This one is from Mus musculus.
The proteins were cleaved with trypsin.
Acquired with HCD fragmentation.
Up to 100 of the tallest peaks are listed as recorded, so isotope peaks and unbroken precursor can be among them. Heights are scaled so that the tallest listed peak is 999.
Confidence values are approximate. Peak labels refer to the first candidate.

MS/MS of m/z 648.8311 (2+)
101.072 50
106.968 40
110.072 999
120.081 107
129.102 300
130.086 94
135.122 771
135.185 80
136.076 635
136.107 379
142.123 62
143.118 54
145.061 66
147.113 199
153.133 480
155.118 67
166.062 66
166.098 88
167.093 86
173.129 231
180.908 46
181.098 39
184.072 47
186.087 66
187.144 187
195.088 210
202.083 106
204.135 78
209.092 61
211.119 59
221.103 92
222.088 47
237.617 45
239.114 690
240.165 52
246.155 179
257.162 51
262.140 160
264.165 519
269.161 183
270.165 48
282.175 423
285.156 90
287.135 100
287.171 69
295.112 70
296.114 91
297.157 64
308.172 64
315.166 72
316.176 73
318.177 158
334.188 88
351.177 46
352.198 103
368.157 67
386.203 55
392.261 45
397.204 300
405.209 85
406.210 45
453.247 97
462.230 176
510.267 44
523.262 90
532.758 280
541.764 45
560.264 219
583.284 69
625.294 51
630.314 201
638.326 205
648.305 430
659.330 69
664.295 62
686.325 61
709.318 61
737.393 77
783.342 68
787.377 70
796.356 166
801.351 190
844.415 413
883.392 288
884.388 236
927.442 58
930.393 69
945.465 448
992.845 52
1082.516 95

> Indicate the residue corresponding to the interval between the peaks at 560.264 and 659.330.
With a residue mass of 99.068, valine (V) matches the gap of 99.066.

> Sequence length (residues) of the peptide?
It contains 11 residues.

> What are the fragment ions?
153.13 [y1], 282.18 [y2], 397.20 [y3], 560.26 [y4], 659.33 [y5], 844.42 [y7], 945.47 [y8], 1082.52 [y9], 541.76 [y9++], 352.20 [b3], 453.25 [b4], 510.27 [b5], 638.33 [b6], 737.39 [b7], 135.12 [y1-H2O], 136.11 [y1-NH3], 264.17 [y2-H2O], 927.44 [y8-H2O], 532.76 [y9-H2O++], 583.28 [y10-H2O++], 334.19 [b3-H2O], 187.14 [a2], 186.09 [internal-GQ], 211.12 [internal-TH-CO], 221.10 [internal-TH-H2O], 239.11 [internal-TH], 285.16 [internal-GQV], 287.14 [internal-TGQ], 386.20 [internal-TGQV], 101.07 [Imm-Q], 110.07 [Imm-H], 136.08 [Imm-Y]

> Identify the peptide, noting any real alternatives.
ITHTGQVYDEK(+6.02)
Conf.: 99%

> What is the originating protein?
NADH dehydrogenase [ubiquinone] iron-sulfur protein 6, mitochondrial (Ndufs6, P52503), residues 31 to 41.

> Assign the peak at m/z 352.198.
m/z: 352.198 | Ion: b3 | Description: the first 3 residues (ITH), charge 1+

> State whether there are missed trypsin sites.
Count: 0.

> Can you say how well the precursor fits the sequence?
We calculate m/z 648.8299, so the error is +1.8 ppm.